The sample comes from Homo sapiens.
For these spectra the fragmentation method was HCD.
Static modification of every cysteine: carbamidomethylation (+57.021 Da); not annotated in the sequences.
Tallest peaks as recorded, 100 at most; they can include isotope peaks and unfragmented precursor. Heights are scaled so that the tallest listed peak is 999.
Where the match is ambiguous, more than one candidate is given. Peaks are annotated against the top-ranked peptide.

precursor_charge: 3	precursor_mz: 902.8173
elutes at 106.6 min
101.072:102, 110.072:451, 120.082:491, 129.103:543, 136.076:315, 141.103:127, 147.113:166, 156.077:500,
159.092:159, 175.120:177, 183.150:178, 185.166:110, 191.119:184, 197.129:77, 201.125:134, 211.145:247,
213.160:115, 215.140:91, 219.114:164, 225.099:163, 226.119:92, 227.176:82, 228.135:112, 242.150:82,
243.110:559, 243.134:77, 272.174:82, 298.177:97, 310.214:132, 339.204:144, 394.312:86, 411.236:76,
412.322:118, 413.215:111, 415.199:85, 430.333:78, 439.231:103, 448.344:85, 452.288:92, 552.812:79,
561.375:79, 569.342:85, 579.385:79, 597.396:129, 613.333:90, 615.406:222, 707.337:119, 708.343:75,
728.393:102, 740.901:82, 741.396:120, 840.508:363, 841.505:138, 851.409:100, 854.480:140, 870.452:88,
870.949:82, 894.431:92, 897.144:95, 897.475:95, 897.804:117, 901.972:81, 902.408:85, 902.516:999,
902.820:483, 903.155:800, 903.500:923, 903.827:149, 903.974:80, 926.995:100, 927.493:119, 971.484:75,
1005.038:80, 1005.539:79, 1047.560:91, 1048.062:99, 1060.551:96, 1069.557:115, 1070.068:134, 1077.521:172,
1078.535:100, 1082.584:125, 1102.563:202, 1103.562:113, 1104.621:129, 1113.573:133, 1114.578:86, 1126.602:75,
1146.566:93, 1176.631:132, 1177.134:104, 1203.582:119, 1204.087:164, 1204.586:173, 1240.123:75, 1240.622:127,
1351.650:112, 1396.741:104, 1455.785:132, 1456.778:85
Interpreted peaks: 156.077 y1 | 243.110 y2 | 413.215 y4 | 613.333 y6 | 741.396 y7 | 854.480 y8 | 1104.621 y10 | 552.812 y10++ | 740.901 y14++ | 1005.038 y19++ | 1069.557 y20++ | 569.342 b5 | 1113.573 b10 | 728.393 b14++ | 870.452 b16++ | 926.995 b17++ | 1047.560 b19++ | 225.099 y2-H2O | 1060.551 y20-H2O++ | 211.145 b2-NH3 | 439.231 b4-NH3 | 897.144 precursor-NH3+++ | 902.820 precursor+++ | 201.125 int SL | 215.140 int IE-CO | 227.176 int LL | 228.135 int NI | 242.150 int LQ | 243.134 int IE | 101.072 imm Q | 110.072 imm H | 120.082 imm F | 159.092 imm W | 870.949 b16++ iso1 | 897.475 precursor-NH3+++ iso1 | 897.804 precursor-NH3+++ iso2 | 903.155 precursor+++ iso1 | 927.493 b17++ iso1 | 1005.539 y19++ iso1 | 1048.062 b19++ iso1 | 1070.068 y20++ iso1 | 1114.578 b10 iso1
Matches: {"KVNNIETGWALGATFHLLQSLGISH": "high"}
Calculated monoisotopic mass: 2705.4289 Da; Precursor mass error: +0.4 ppm; Explained intensity: 44%; Bond coverage: 13 of 24; Source protein: Nucleoside diphosphate phosphatase ENTPD5 (ENTPD5, O75356); Location: 404-428; Taxon: Homo sapiens; Measured neutral mass: 2705.430 Da; Residues the ladder does not order: K1-I5, T7-A10, G12-T14, S20-L21, G22-I23